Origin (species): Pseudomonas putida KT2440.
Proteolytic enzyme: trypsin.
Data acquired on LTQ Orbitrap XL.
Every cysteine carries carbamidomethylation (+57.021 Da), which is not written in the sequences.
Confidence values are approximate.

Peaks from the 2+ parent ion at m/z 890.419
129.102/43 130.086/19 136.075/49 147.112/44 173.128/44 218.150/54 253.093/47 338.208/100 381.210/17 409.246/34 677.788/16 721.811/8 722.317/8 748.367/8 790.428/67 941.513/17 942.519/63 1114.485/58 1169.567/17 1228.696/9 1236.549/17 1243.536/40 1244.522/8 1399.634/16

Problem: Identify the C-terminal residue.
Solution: Lysine [K].

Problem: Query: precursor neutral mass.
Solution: 1778.823 Da, where the mass equals 2 times (m/z − 1.00728).

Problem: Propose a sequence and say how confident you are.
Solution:
- [-17.0265]-QLLAQEGGHDGFYYAK 0.99

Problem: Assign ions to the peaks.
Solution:
338.208 b3
1114.485 y10
218.150 y2
136.075 Imm-Y
253.093 int. HD
147.112 y1
129.102 y1-H2O
1243.536 y11
409.246 b4
130.086 y1-NH3
381.210 y3
1236.549 b12
1399.634 b13
677.788 y12-NH3++
722.317 y13++ 13C
748.367 y6
721.811 y13++

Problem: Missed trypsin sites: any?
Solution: No, none.

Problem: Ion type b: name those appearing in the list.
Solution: b3, b4, b12 and b13.

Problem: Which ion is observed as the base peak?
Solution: Ion: b3. m/z: 338.208. Corresponds to the first 3 residues (QLL), charge 1+.